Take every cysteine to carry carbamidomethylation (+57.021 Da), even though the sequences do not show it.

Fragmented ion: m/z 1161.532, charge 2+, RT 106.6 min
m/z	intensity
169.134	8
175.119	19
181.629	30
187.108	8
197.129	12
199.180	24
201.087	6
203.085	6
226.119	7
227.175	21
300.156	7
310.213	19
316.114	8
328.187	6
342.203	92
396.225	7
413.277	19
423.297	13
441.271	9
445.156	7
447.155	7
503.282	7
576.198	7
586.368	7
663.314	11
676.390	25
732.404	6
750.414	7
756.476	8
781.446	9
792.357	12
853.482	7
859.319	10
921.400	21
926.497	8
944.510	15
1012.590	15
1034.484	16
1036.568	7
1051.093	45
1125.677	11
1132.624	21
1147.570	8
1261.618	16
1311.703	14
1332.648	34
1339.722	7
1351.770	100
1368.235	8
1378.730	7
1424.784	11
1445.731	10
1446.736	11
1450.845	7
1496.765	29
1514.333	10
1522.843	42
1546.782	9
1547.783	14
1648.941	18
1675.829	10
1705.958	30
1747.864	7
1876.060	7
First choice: MAEDEAETIANLIEECGGLEK, probability 99%
PTMs: only the fixed ones
Elemental formula: C95H156N24O39S2
Backbone bonds with an ion: 14 of 20
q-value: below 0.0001
Protein: Karyopherin subunit alpha 4 (Kpna4, A0A8C2MDQ4)
Residues: 536-556
Taxon: Cricetulus griseus
Residues whose order the peaks leave open: M1-A2, E3-D4, G17-K21
Peaks accounted for:
203.085 b2
447.155 b4
503.282 y5
576.198 b5
663.314 y6
792.357 y7
859.319 b8-H2O
921.400 y8
1034.484 y9
1147.570 y10
1261.618 y11
1332.648 y12
1445.731 y13
1446.736 y13 M+1
1546.782 y14
1547.783 y14 M+1
1675.829 y15

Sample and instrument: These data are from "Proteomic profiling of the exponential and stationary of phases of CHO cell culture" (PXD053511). Species: Cricetulus griseus. Proteins were cut into peptides with trypsin. Tandem mass spectra were obtained on Orbitrap Eclipse by means of HCD fragmentation.